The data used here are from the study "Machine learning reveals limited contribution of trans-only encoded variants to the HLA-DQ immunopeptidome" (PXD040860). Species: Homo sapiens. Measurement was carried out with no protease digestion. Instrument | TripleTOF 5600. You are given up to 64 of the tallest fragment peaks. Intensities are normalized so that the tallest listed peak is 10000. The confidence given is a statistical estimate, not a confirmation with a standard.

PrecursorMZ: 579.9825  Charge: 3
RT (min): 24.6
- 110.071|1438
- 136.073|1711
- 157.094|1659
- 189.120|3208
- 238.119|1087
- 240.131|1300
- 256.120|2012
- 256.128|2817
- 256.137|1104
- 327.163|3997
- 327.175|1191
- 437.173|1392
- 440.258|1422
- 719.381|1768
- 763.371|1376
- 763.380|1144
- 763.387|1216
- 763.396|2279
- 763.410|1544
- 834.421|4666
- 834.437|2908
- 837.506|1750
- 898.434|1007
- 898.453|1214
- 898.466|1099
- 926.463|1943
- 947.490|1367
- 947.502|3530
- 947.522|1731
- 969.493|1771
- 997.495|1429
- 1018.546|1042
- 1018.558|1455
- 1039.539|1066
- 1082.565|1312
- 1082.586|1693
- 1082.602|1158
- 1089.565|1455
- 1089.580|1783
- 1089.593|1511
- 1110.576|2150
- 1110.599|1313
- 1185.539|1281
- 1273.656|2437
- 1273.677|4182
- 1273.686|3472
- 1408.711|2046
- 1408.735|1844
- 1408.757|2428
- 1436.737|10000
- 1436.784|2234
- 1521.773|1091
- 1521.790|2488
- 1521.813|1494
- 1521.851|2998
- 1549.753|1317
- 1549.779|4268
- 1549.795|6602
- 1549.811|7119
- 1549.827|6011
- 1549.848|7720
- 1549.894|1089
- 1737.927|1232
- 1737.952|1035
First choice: SPAALAGLRPHSDYIIG
Probability correct: 90%
PTMs: none
Matched intensity: 32%
Cleavages seen: 7 of 16
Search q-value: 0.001
Order not fixed by the main ion series: S1-A3, A6-R9, P10-D13, I16-G17
Annotated peaks: y(2) = 189.120 | b(3) = 256.128 | b(4) = 327.163 | b(5) = 440.258 | b(9) = 837.506 | b(13) = 1273.656 | b(14) = 1436.737 | b(15) = 1549.811 | y(9)-H2O = 1039.539 | b(3)-H2O = 238.119 | a(2) = 157.094 | a(14) = 1408.735 | a(15) = 1521.813 | prec = 1737.927 | PAA internal = 240.131 | PHSD internal = 437.173 | H immonium = 110.071 | Y immonium = 136.073